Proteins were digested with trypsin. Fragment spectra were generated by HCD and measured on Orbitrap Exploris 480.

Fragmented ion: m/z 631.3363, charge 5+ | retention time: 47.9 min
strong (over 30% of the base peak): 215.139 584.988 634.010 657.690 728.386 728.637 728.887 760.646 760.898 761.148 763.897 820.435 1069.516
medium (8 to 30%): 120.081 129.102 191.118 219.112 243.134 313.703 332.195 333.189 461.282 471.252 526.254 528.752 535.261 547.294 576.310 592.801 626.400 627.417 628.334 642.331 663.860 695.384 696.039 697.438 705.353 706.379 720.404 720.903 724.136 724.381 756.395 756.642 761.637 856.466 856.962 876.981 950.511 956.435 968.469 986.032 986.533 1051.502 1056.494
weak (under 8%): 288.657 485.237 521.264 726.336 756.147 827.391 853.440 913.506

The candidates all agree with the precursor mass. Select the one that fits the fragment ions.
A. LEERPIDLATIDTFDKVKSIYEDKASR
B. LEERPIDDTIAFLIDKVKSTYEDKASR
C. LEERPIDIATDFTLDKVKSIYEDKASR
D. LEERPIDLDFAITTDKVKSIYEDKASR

Select B (LEERPIDDTIAFLIDKVKSTYEDKASR). Matching b and y ions: 7 for A, 27 for B, 11 for C and 9 for D.

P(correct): 0.99
Interpreted peaks:
120.081 → F immonium
191.118 → int AF-CO
215.139 → a2
219.112 → int AF
243.134 → b2
288.657 → y5++
332.195 → int IAF
333.189 → y3
461.282 → y4
471.252 → y12+++
485.237 → y8++
526.254 → b9-H2O++
528.752 → y9++
535.261 → b9++
547.294 → y14+++
576.310 → y5
584.988 → y15+++
592.801 → y10++
634.010 → y16+++
642.331 → y11++
657.690 → y17+++
695.384 → y18+++
705.353 → y6
706.379 → y12++
720.404 → b6-H2O
763.897 → y13++
820.435 → y14++
853.440 → b7
876.981 → y15++
950.511 → y16++
968.469 → b8
986.032 → y17++
986.533 → y17++ isotope
1051.502 → b9-H2O
1056.494 → y9
1069.516 → b9